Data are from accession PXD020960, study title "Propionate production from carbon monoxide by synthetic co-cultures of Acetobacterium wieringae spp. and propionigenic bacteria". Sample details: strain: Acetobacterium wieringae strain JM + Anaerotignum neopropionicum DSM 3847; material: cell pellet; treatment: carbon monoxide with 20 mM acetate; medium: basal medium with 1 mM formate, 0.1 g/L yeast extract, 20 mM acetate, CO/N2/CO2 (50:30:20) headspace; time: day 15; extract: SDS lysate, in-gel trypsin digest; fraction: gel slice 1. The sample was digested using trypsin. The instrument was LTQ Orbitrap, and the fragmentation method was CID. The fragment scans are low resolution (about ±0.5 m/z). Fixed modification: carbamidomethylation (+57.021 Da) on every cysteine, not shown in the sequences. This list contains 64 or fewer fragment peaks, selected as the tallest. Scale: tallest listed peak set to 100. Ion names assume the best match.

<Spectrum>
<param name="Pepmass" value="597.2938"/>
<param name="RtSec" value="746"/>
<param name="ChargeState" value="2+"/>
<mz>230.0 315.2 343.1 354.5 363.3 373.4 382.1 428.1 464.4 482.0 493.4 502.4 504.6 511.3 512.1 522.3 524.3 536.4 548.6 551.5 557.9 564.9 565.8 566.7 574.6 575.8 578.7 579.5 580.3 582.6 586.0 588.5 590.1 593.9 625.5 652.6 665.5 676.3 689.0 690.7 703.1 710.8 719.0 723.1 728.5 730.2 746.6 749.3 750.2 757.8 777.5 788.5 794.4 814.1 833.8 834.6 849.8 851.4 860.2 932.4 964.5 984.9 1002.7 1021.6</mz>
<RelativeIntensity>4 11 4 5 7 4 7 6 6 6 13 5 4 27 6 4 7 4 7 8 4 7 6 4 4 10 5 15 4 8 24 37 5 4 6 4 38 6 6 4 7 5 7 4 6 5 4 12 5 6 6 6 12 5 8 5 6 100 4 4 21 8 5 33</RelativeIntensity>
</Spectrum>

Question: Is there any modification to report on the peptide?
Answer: No, there is none to report.

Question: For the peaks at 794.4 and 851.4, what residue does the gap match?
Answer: The gap equals 57.0 and corresponds to glycine (G), which has a residue mass of 57.0.

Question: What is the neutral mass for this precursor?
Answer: 1192.573 Da, calculated as (m/z − 1.00728) × 2.

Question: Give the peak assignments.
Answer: {"363.3": "y3 +TSR", "464.4": "y4 +T", "551.5": "y5 +S", "665.5": "y6 +N", "794.4": "y7 +E", "851.4": "y8 +G", "964.5": "y9 +L", "1021.6": "y10 +G", "932.4": "b10", "1002.7": "b11-NH3", "315.2": "a4", "511.3": "b6-H2O or y10²⁺", "588.5": "prec-H2O²⁺"}

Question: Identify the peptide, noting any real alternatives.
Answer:
1. TAGLGENSTTSR	confident, 99%

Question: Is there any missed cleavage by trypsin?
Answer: The peptide contains none.

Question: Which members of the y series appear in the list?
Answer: y3, y4, y5, y6, y7, y8, y9 and y10.

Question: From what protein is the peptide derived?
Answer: Acetate kinase (ackA, A0ABY6HA57, Acetobacterium wieringae), residues 328 to 339.

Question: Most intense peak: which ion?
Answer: For m/z 851.4, the assignment is y8: the last 8 residues (GENSTTSR), charge 1+.